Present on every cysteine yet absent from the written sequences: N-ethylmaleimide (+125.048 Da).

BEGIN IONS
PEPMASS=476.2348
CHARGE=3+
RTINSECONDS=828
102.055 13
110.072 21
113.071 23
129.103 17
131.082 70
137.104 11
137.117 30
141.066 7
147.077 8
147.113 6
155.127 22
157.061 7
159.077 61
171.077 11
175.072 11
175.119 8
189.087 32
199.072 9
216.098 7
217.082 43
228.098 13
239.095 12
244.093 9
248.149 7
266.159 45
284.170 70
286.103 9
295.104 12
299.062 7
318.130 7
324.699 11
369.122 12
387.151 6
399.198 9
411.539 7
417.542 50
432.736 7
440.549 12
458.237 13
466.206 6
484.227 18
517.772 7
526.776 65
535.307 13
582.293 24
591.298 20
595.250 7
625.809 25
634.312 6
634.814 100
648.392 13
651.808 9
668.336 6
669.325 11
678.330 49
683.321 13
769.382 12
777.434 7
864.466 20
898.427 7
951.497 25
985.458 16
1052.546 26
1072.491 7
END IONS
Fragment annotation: y_1 +K(+8) 155.127, y_2 +E 284.170, y_3 +D 399.198, y_4 +K(+8) 535.307, y_5 +I 648.392, y_5²⁺ 324.699, y_6 +E 777.434, y_7 +S 864.466, y_7²⁺ 432.736, y_8 +S 951.497, y_9 +T 1052.546, y_9²⁺ 526.776, y_10²⁺ +E 591.298, y_11²⁺ +S 634.814, y_12²⁺ +S 678.330, b_2 +AS 159.077, y_1-H2O 137.117, y_2-H2O 266.159, y_9-H2O²⁺ 517.772, y_10-H2O²⁺ 582.293, y_11-H2O²⁺ 625.809, y_12-H2O²⁺ 669.325, b_2-H2O 141.066, b_3-H2O 228.098, a_2 131.082, internal-SS-CO 147.077, internal-SS-H2O 157.061, internal-TS-H2O 171.077, internal-SS 175.072, internal-TS 189.087, internal-SE-H2O 199.072, internal-SE 217.082, internal-SET 318.130, imm(E) 102.055
Matches:
* ASSETSSEIK(+8)DEK(+8) (almost certain, 99%)
PTMs: a heavy SILAC label on K10 and a heavy SILAC label on K13; Chemical formula: C44[13C]12H95N11[15N]4O27; Precursor mass error: +1.4 ppm; Backbone bonds with an ion: 12 of 12; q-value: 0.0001; Protein: Histone deacetylase HDAC1 (HDAC1, Q94517); Protein positions: 453-465; Taxon: Drosophila melanogaster

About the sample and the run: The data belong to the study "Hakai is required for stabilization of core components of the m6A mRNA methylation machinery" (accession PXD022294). The biological material was derived from Drosophila melanogaster. Recorded for this sample: strain: S2R+; material: cells; silac mix: Hakai knockdown (heavy) vs lacZ control knockdown (light), forward. The sample was digested using trypsin. Spectra from Q Exactive Plus, fragmentation method HCD.